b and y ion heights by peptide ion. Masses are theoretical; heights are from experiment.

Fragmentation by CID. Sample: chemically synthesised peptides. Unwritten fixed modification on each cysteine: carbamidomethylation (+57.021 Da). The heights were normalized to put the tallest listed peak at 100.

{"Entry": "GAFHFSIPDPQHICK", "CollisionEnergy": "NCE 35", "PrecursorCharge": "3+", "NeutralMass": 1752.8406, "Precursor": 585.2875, "peakList": {"207.100": [1, "b4^2+"],"276.134": [1, "b3"],"279.147": [2, "y4^2+"],"307.143": [4, "y2"],"324.150": [1, "b6^2+"],"343.176": [1, "y5^2+"],"391.703": [100, "y6^2+"],"413.193": [3, "b4"],"420.228": [5, "y3"],"429.219": [2, "b8^2+"],"449.216": [1, "y7^2+"],"497.742": [49, "y8^2+"],"535.259": [1, "b10^2+"],"554.284": [4, "y9^2+"],"557.286": [13, "y4"],"560.262": [6, "b5"],"597.800": [1, "y10^2+"],"599.288": [1, "b11^2+"],"647.294": [3, "b6"],"667.817": [3, "b12^2+"],"671.335": [9, "y11^2+"],"685.345": [2, "y5"],"724.359": [5, "b13^2+"],"739.864": [8, "y12^2+"],"760.378": [28, "b7"],"782.398": [16, "y6"],"804.375": [7, "b14^2+"],"813.398": [5, "y13^2+"],"857.430": [1, "b8"],"897.425": [2, "y7"],"972.457": [34, "b9"],"994.477": [6, "y8"],"1069.510": [1, "b10"],"1107.562": [1, "y9"],"1194.594": [1, "y10"],"1197.569": [1, "b11"],"1334.628": [1, "b12"],"1341.662": [1, "y11"]}}

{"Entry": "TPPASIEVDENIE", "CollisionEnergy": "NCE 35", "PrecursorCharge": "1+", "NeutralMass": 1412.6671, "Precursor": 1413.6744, "peakList": {"567.314": [4, "b6"],"619.257": [1, "y5"],"696.356": [9, "b7"],"718.325": [1, "y6"],"795.425": [20, "b8"],"847.368": [2, "y7"],"910.452": [13, "b9"],"960.452": [1, "y8"],"1039.494": [16, "b10"],"1047.484": [2, "y9"],"1118.521": [6, "y10"],"1153.537": [22, "b11"],"1215.574": [22, "y11"],"1266.621": [100, "b12"],"1312.627": [9, "y12"]}}

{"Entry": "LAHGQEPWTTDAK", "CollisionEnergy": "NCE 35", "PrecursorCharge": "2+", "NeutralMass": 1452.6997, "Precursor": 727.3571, "peakList": {"218.150": [3, "y2"],"322.187": [6, "b3"],"333.177": [2, "y3"],"361.179": [1, "y6^2+"],"367.185": [1, "b7^2+"],"379.209": [5, "b4"],"434.225": [3, "y4"],"460.225": [1, "b8^2+"],"474.227": [1, "y8^2+"],"507.267": [6, "b5"],"510.749": [1, "b9^2+"],"535.272": [5, "y5"],"538.256": [1, "y9^2+"],"561.272": [1, "b10^2+"],"566.767": [1, "y10^2+"],"618.786": [1, "b11^2+"],"635.297": [100, "y11^2+"],"636.310": [25, "b6"],"654.304": [2, "b12^2+"],"670.815": [8, "y12^2+"],"721.352": [1, "y6"],"733.363": [1, "b7"],"818.404": [28, "y7"],"919.442": [5, "b8"],"947.447": [13, "y8"],"1020.490": [3, "b9"],"1075.505": [20, "y9"],"1121.537": [1, "b10"],"1132.527": [32, "y10"],"1236.564": [12, "b11"],"1269.586": [1, "y11"],"1307.601": [4, "b12"],"1340.623": [1, "y12"]}}

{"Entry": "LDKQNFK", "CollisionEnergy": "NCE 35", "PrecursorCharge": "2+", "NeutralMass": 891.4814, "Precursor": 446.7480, "peakList": {"147.113": [21, "y1"],"229.118": [2, "b2"],"243.140": [2, "b4^2+"],"294.181": [19, "y2"],"300.161": [2, "b5^2+"],"332.692": [100, "y5^2+"],"357.213": [2, "b3"],"373.695": [22, "b6^2+"],"390.206": [7, "y6^2+"],"408.224": [36, "y3"],"485.272": [4, "b4"],"536.283": [57, "y4"],"599.315": [12, "b5"],"664.378": [2, "y5"],"746.383": [44, "b6"],"779.405": [2, "y6"]}}

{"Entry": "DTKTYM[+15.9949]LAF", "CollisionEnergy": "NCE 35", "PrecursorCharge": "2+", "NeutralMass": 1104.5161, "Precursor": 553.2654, "peakList": {"166.086": [12, "y1"],"217.082": [2, "b2"],"223.616": [1, "b4^2+"],"237.123": [6, "y2"],"305.148": [1, "b5^2+"],"345.177": [10, "b3"],"350.207": [4, "y3"],"378.665": [1, "b6^2+"],"435.207": [12, "b7^2+"],"445.228": [1, "y7^2+"],"446.225": [2, "b4"],"470.726": [100, "b8^2+"],"495.752": [2, "y8^2+"],"497.243": [4, "y4"],"609.288": [5, "b5"],"660.306": [2, "y5"],"756.323": [12, "b6"],"761.354": [6, "y6"],"869.407": [19, "b7"],"889.449": [6, "y7"],"940.444": [64, "b8"]}}